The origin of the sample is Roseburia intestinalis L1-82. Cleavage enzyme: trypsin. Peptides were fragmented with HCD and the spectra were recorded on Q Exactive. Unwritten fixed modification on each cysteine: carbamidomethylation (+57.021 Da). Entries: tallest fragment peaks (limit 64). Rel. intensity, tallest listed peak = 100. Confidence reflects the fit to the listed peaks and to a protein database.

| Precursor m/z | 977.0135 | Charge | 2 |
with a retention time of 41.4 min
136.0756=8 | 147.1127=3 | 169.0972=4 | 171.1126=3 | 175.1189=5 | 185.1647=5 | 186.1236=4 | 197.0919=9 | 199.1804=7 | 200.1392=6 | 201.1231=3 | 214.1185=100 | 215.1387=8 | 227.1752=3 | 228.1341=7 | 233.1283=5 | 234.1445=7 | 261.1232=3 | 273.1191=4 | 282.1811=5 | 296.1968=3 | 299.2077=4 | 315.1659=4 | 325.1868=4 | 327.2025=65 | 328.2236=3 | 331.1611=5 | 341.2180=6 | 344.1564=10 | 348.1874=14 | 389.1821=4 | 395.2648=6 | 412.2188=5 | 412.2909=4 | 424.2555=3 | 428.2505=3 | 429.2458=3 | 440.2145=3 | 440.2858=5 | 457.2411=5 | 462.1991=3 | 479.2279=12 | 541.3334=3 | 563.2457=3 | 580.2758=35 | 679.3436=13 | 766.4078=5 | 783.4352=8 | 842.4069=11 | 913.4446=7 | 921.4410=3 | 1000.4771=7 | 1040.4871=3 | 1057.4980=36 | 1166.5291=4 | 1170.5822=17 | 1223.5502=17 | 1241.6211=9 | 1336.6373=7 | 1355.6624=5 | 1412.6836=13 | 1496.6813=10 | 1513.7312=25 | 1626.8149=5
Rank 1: VNLITGNAIGSAYVTMNSK (almost certain)
Mods: none | Elemental formula: C84H141N23O28S | Explained intensity: 81% | Bond coverage: 17 of 18 | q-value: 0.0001
What each peak is: 136.0756 Imm-Y, 147.1127 y(1), 186.1236 a(2), 197.0919 b(2)-17, 199.1804 int(LI-28), 200.1392 int(NL-28), 201.1231 int(VT), 214.1185 b(2), 215.1387 int(IT), 227.1752 int(LI), 228.1341 int(NL), 234.1445 y(2), 273.1191 int(TGN), 299.2077 a(3), 327.2025 b(3), 328.2236 int(LIT), 331.1611 y(3)-17, 341.2180 int(NLI), 344.1564 int(TGNA), 348.1874 y(3), 412.2909 a(4), 440.2858 b(4), 462.1991 y(4)-17, 479.2279 y(4), 541.3334 b(5), 563.2457 y(5)-17, 580.2758 y(5), 679.3436 y(6), 766.4078 b(8)-17, 783.4352 b(8), 842.4069 y(7), 913.4446 y(8), 1000.4771 y(9), 1057.4980 y(10), 1170.5822 y(11), 1241.6211 y(12), 1355.6624 y(13), 1412.6836 y(14), 1513.7312 y(15), 1626.8149 y(16)
Another precursor seems to contribute: GLATLCIGGGMGCSTIVER (2+, m/z 976.48): 171.1126 b(2), 175.1189 y(1), 921.4410 y(8), 1166.5291 y(11), 1223.5502 y(12), 1336.6373 y(13)